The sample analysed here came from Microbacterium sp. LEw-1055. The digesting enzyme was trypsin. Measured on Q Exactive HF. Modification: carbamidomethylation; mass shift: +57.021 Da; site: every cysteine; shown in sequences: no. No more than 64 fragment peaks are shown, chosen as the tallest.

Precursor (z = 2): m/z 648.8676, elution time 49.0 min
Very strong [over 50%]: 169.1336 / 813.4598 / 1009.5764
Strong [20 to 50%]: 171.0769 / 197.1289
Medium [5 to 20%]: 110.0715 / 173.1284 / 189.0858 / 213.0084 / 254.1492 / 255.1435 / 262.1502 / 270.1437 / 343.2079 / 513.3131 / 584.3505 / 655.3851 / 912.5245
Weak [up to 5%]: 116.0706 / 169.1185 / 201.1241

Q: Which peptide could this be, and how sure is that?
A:
  STVPVGTAAGLAPR (confident, 99%)

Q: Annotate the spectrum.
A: 169.13 [VP-CO internal], 171.08 [b2-H2O], 173.13 [TV-CO internal], 189.09 [b2], 197.13 [VP internal], 201.12 [TV internal], 254.15 [PVG internal], 255.14 [y2-NH3], 270.14 [b3-H2O], 343.21 [y3], 513.31 [y5], 584.35 [y6], 655.39 [y7], 813.46 [y9], 912.52 [y10], 1009.58 [y11]

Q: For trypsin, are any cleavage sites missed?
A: The peptide contains none.

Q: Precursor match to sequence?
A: Calc. m/z 648.8672, error +0.7 ppm.

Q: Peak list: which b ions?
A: b2.